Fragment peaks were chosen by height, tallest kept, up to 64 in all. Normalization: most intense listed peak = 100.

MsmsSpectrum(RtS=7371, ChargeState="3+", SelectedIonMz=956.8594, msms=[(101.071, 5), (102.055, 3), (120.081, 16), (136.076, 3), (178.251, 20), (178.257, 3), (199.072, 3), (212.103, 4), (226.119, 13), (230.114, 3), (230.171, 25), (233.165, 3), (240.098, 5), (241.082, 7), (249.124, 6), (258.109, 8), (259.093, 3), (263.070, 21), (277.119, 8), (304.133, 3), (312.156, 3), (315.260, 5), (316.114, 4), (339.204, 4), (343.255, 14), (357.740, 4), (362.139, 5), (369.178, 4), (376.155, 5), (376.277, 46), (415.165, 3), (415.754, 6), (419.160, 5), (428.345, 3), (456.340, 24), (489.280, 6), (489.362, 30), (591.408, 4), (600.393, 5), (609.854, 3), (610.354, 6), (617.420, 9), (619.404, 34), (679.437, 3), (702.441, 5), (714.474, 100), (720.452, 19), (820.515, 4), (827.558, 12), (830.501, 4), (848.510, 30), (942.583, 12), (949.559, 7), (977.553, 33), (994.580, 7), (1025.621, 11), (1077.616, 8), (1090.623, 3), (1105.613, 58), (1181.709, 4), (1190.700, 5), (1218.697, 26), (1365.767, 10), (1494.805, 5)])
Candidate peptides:
1) [TMT6plex]-LLYTQEQLFEEGVM[Oxidation]DLPQIK[TMT6plex] [99%]
PTMs: a TMT 6/10/11-plex tag on the N-terminus, oxidation on M14 and a TMT 6/10/11-plex tag on K20
Formula: C125[13C]8H212N26[15N]2O39S
Calculated monoisotopic mass: 2867.5396 Da
Precursor mass error: +5.8 ppm
Cleavages seen: 16 of 19
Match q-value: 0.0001
Protein: Histone deacetylase superfamily (Dhaf_2733, B8FWE7)
Order not shown by the fragments: E11-M14
Annotated peaks: y4 714.474; b7 1105.613; y1 376.277; b3 619.404; b6 977.553; y2 489.362; b5 848.510; b8 1218.697; tag ion 230.171; b2 456.340; int(M[Oxidation]D) 263.070; b4 720.452; immonium F 120.081; b1 343.255; int(PQ) 226.119; y5 827.558; y6 942.583; y7-CH4SO 1025.621; b9 1365.767; y3 617.420; int(FE) 277.119; int(QE) 258.109; a7 1077.616; a6 949.559; int(EE-H2O) 241.082; int(FE-CO) 249.124; b4-H2O 702.441; int(VM[Oxidation]D) 362.139; int(QE-H2O) 240.098; y3-NH3 600.393; int(M[Oxidation]DL) 376.155; b10 1494.805; a1 315.260; int(GVM[Oxidation]D) 419.160; immonium Q 101.071; a8 1190.700; b5-H2O 830.501; int(TQ-H2O) 212.103; a3 591.408; int(LPQ) 339.204; a5 820.515; y4^2+ 357.740; y9-CH4SO 1181.709; int(EEG) 316.114; int(TQ) 230.114; int(EE) 259.093; immonium Y 136.076; immonium E 102.055; a2 428.345; int(GVM[Oxidation]) 304.133

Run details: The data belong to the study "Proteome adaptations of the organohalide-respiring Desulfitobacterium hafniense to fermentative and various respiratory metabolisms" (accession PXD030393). Species sampled: Desulfitobacterium hafniense DCB-2. Experimental condition: strain: DCB-2; material: cells; extract: OFF-Gel peptide fraction; fraction: 01. Proteolysis was carried out with trypsin. These are HCD spectra acquired on Orbitrap Fusion Lumos.